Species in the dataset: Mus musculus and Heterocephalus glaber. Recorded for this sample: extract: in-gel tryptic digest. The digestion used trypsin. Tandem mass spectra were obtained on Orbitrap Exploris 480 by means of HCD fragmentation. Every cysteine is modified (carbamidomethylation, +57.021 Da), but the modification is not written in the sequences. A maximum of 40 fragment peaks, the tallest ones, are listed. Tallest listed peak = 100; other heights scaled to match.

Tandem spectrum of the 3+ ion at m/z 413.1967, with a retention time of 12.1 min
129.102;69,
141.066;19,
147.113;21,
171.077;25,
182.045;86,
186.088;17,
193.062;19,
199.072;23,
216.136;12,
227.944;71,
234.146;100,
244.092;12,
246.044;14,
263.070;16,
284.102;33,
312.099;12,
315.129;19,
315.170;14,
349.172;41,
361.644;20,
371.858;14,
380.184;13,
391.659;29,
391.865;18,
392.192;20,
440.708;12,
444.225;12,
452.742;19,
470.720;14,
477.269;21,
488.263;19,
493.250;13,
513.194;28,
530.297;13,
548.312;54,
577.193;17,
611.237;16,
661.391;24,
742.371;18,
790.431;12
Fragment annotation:
y1 +K 147.113
y2 +S 234.146
y3 +D 349.172
y4 +K 477.269
y5 +A 548.312
y6 +I 661.391
y7 +E 790.431
y8(2+) +N 452.742
y9(2+) +A 488.263
b2 +DM[Oxidation] 263.070
b5 +ANE 577.193
y1-H2O 129.102
y2-H2O 216.136
y5-H2O 530.297
y8-NH3(2+) 444.225
b2-CH4SO 199.072
b5-CH4SO 513.194
prec-CH4SO(3+) 391.865
ANE internal 315.129
AKD internal 315.170
Putative peptide: DM[Oxidation]ANEIAKDSK
ID confidence: very high, 99%
Modified residues: oxidation on M2
Share of listed intensity explained: 54%
Backbone bonds with an ion: 9 of 10
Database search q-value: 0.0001